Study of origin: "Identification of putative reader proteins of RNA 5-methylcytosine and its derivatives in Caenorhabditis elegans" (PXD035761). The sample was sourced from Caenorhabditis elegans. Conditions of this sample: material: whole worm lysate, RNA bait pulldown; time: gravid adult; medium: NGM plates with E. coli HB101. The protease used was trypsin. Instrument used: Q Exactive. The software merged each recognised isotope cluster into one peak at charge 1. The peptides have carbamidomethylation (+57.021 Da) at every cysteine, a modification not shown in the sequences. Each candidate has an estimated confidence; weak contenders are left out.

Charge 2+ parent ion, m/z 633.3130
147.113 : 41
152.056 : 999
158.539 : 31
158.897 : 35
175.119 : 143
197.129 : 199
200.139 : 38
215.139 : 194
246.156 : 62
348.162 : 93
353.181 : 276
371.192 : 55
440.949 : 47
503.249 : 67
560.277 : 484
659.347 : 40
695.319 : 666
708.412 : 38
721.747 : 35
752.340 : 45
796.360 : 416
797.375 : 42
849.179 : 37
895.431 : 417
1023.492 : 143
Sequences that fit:
1) EIQVTPEMYR (99%)
Chemical formula: C55H88N14O18S
Precursor error: -0.6 ppm
Matched intensity: 64%
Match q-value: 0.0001
Source protein: Death domain-containing protein (thoc-1, Q9N5E3)
Residues: 213-222
Species: Caenorhabditis elegans
Assigned peaks:
147.113 : 41 n/a
152.056 : 999 n/a
158.539 : 31 n/a
158.897 : 35 n/a
175.119 : 143 y1
197.129 : 199 n/a
200.139 : 38 n/a
215.139 : 194 a2
246.156 : 62 n/a
348.162 : 93 y5++
353.181 : 276 b3-H2O
371.192 : 55 b3
440.949 : 47 n/a
503.249 : 67 y8-H2O++
560.277 : 484 y9-NH3++
659.347 : 40 n/a
695.319 : 666 y5
708.412 : 38 n/a
721.747 : 35 n/a
752.340 : 45 n/a
796.360 : 416 y6
797.375 : 42 n/a
849.179 : 37 n/a
895.431 : 417 y7
1023.492 : 143 y8